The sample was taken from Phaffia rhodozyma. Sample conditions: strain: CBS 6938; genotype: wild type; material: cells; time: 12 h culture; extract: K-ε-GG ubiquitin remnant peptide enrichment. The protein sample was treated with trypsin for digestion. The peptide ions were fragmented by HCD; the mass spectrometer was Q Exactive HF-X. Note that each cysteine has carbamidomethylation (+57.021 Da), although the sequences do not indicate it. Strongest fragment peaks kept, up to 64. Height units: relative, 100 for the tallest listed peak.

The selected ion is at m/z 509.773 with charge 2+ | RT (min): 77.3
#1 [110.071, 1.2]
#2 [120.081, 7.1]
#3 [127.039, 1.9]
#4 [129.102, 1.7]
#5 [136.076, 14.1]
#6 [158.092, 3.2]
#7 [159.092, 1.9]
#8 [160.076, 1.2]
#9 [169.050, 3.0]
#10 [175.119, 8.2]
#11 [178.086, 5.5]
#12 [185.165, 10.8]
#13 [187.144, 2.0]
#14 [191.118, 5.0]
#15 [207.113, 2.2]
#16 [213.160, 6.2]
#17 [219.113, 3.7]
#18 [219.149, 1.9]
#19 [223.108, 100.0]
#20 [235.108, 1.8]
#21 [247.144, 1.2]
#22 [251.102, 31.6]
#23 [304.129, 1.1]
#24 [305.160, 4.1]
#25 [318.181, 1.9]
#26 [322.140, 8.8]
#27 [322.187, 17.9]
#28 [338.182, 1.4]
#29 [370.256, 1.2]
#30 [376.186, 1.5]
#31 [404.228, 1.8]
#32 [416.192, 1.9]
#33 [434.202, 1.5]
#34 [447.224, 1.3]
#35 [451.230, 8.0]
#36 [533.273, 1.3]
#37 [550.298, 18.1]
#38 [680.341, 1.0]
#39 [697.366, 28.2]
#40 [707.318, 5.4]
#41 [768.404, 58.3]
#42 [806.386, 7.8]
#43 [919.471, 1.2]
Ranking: {"VLVGMDWAK": "fairly confident, 90%"}
Molecular formula: C47H75N11O12S
Calculated monoisotopic mass: 1017.5317 Da
Explained intensity: 12%
Bond coverage: 4 of 8
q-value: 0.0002
From protein: NADH:ubiquinone reductase (non-electrogenic) (A0A0F7SUR1)
Protein's organism: Phaffia rhodozyma
What each peak is:
#1 [110.071, 1.2] (n/a)
#2 [120.081, 7.1] (n/a)
#3 [127.039, 1.9] (n/a)
#4 [129.102, 1.7] (y1-H2O+)
#5 [136.076, 14.1] (n/a)
#6 [158.092, 3.2] (n/a)
#7 [159.092, 1.9] (imm(W))
#8 [160.076, 1.2] (n/a)
#9 [169.050, 3.0] (n/a)
#10 [175.119, 8.2] (n/a)
#11 [178.086, 5.5] (n/a)
#12 [185.165, 10.8] (a2+)
#13 [187.144, 2.0] (n/a)
#14 [191.118, 5.0] (n/a)
#15 [207.113, 2.2] (n/a)
#16 [213.160, 6.2] (b2+)
#17 [219.113, 3.7] (n/a)
#18 [219.149, 1.9] (n/a)
#19 [223.108, 100.0] (n/a)
#20 [235.108, 1.8] (n/a)
#21 [247.144, 1.2] (n/a)
#22 [251.102, 31.6] (n/a)
#23 [304.129, 1.1] (n/a)
#24 [305.160, 4.1] (n/a)
#25 [318.181, 1.9] (n/a)
#26 [322.140, 8.8] (n/a)
#27 [322.187, 17.9] (n/a)
#28 [338.182, 1.4] (n/a)
#29 [370.256, 1.2] (n/a)
#30 [376.186, 1.5] (n/a)
#31 [404.228, 1.8] (y3+)
#32 [416.192, 1.9] (n/a)
#33 [434.202, 1.5] (n/a)
#34 [447.224, 1.3] (n/a)
#35 [451.230, 8.0] (y8-H2O++)
#36 [533.273, 1.3] (n/a)
#37 [550.298, 18.1] (n/a)
#38 [680.341, 1.0] (n/a)
#39 [697.366, 28.2] (n/a)
#40 [707.318, 5.4] (y6+)
#41 [768.404, 58.3] (n/a)
#42 [806.386, 7.8] (y7+)
#43 [919.471, 1.2] (y8+)
Probably mixed in: SYAFVEFR [z=2] - y1+ 175.119, b2+ 251.102, b3+ 322.140, y2+ 322.187, y4+ 550.298, y5+ 697.366, y6+ 768.404